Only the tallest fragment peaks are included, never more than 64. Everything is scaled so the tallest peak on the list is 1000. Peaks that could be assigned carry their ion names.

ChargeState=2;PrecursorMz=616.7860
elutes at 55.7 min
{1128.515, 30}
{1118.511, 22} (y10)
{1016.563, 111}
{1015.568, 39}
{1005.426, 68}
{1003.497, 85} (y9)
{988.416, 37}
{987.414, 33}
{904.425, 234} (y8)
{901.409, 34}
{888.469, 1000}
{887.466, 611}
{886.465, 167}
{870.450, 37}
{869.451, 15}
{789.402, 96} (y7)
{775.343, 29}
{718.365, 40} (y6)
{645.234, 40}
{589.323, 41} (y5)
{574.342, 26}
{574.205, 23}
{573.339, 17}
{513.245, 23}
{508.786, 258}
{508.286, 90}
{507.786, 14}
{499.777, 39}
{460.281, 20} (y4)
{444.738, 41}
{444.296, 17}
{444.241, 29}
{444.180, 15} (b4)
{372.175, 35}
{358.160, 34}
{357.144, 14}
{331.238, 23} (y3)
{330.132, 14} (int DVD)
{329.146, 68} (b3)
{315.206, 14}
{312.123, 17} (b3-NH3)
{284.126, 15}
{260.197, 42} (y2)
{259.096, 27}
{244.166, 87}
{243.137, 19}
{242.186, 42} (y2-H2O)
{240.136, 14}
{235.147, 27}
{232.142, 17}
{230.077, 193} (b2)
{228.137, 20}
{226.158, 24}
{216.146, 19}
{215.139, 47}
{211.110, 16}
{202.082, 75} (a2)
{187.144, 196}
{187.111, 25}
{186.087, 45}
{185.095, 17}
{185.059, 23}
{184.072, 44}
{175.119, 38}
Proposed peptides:
  NDVDAEEEAIK (confidence 0.99)
Mods: none
Formula: C50H81N13O23
Precursor mass error: +0.5 ppm
Bond coverage: 9 of 10
From protein: Ferritin/DPS domain-containing protein (aq_331, O66666)
Position in protein: 86-96
Observed mass: 1231.557 Da

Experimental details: The sample under study is from Aquifex aeolicus. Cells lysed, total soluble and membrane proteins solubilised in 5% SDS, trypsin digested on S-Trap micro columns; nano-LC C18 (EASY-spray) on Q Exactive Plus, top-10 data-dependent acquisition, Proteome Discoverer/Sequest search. Experimental condition: strain: VF5; material: cells; medium: SME mineral medium with thiosulfate under H2/CO2; time: late exponential phase; extract: total protein extract (5% SDS), S-Trap digestion. Digestion was done with trypsin. The data were collected using HCD fragmentation.